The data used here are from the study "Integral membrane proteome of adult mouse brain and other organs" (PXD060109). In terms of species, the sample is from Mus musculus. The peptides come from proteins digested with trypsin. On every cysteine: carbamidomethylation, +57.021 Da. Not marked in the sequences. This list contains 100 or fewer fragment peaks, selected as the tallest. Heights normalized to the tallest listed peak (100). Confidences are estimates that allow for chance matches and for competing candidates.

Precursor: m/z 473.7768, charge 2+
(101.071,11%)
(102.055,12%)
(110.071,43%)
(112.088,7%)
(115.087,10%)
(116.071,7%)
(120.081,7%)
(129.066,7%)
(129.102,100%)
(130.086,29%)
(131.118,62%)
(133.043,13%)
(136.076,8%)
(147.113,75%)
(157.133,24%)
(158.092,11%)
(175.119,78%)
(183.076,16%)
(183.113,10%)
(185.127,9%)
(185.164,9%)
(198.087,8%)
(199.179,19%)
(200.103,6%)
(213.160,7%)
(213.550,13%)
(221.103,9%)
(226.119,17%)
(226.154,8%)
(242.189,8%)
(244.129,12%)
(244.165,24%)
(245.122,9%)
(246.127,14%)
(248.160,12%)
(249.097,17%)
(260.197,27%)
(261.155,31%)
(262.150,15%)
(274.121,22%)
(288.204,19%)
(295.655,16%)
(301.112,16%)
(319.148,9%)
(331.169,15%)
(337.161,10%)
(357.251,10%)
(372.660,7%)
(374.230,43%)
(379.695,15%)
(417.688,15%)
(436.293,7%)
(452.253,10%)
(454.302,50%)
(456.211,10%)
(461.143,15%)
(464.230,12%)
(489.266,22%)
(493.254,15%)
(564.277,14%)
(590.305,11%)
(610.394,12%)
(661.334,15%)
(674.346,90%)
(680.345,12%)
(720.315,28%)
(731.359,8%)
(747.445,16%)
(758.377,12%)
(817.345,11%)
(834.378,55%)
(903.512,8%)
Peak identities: 129.102 -> y1-H2O | 147.113 -> y1 | 454.302 -> y4 | 374.230 -> y7²⁺ | 110.071 -> immonium H | 130.086 -> y1-NH3 | 260.197 -> y2 | 183.076 -> b2-NH3 | 295.655 -> b6²⁺ | 747.445 -> y7 | 493.254 -> b5 | 610.394 -> y6 | 101.071 -> immonium Q | 590.305 -> b6 | 337.161 -> b3 | 357.251 -> y3 | 319.148 -> b3-H2O | 242.189 -> y2-H2O | 436.293 -> y4-H2O | 200.103 -> b2
First choice: AQHGVPPLK (high)
Modified residues: none
Chemical formula: C43H71N13O11
Calculated monoisotopic mass: 945.5396 Da
Precursor error: -0.6 ppm
Intensity explained: 36%
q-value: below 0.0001
From protein: Golgi-associated plant pathogenesis-related protein 1 (Glipr2, Q9CYL5)
Position in protein: 22-30
Measured neutral mass: 945.539 Da
Residues the ladder does not order: A1-Q2, G4-V5